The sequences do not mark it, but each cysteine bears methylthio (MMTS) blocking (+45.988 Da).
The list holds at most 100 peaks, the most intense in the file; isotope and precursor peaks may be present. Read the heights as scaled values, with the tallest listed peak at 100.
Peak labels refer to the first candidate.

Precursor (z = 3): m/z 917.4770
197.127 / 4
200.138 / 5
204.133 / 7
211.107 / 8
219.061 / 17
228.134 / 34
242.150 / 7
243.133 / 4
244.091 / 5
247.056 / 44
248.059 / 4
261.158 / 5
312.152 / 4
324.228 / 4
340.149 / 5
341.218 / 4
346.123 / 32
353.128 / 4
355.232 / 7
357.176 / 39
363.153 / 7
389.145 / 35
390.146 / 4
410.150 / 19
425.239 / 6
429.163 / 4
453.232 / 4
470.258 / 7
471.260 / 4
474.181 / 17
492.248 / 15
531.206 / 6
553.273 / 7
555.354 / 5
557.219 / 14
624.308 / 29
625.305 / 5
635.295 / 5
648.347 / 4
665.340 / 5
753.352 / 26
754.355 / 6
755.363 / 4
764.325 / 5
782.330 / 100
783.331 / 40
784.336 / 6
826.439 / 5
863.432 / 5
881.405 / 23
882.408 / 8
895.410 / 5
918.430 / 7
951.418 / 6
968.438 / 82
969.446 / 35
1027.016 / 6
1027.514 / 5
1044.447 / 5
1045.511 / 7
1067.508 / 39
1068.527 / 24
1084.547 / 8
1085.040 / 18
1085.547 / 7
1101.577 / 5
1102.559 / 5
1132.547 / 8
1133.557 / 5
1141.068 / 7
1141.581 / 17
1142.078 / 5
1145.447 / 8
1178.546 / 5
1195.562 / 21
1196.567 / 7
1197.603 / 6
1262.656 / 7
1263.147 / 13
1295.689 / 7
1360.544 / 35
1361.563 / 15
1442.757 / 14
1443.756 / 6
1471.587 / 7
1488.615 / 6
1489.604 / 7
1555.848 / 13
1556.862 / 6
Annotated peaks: 553.273 (y(4)), 624.308 (y(5) +A), 753.352 (y(6) +E), 881.405 (y(7) +Q), 968.438 (y(8) +S), 1067.508 (y(9) +V), 1195.562 (y(10) +Q), 1027.016 (y(17)^2), 1084.547 (y(18)^2 +D), 1141.068 (y(19)^2 +L), 1197.603 (y(20)^2 +L), 228.134 (b(2) +LN), 357.176 (b(3) +E), 470.258 (b(4) +L), 1295.689 (b(11)), 648.347 (b(11)^2), 1442.757 (b(12) +F), 1555.848 (b(13) +L), 951.418 (y(8)-NH3), 1178.546 (y(10)-NH3), 1132.547 (y(19)-NH3^2), 211.107 (b(2)-NH3), 340.149 (b(3)-NH3), 453.232 (b(4)-NH3), 200.138 (a(2)), 242.150 (internal LQ), 243.133 (internal EL), 244.091 (internal NE), 261.158 (internal FL), 341.218 (internal LQV), 471.260 (b(4) isotope), 754.355 (y(6) isotope), 755.363 (y(6) 2nd isotope), 882.408 (y(7) isotope), 969.446 (y(8) isotope), 1027.514 (y(17)^2 isotope), 1085.040 (y(18)^2 isotope), 1085.547 (y(18)^2 2nd isotope), 1196.567 (y(10) isotope), 1443.756 (b(12) isotope), 1556.862 (b(13) isotope)
Peptide: LNELLDAIRQEFLQVSQEANTYR (0.99)
Elemental formula: C120H192N34O40 | Precursor mass error: +2.1 ppm | Explained intensity: 47% | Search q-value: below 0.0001 | Protein: General transcriptional corepressor TUP1 (TUP1, P16649) | Residues: 12-34 | Protein's organism: Saccharomyces cerevisiae | Neutral mass: 2749.409 Da | Residues the ladder does not order: L1-N2, A7-E11, N20-R23

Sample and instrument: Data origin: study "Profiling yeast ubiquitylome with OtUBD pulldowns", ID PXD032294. The sample comes from Saccharomyces cerevisiae. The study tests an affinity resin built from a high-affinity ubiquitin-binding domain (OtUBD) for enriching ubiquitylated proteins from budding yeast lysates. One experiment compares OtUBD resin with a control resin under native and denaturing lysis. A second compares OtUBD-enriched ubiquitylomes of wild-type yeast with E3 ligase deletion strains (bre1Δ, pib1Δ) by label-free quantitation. Experimental condition: material: whole cell lysate, affinity pulldown eluate; medium: YPD; time: mid-exponential phase. Protease for the digest: trypsin. Measurements were performed with Q Exactive as the instrument.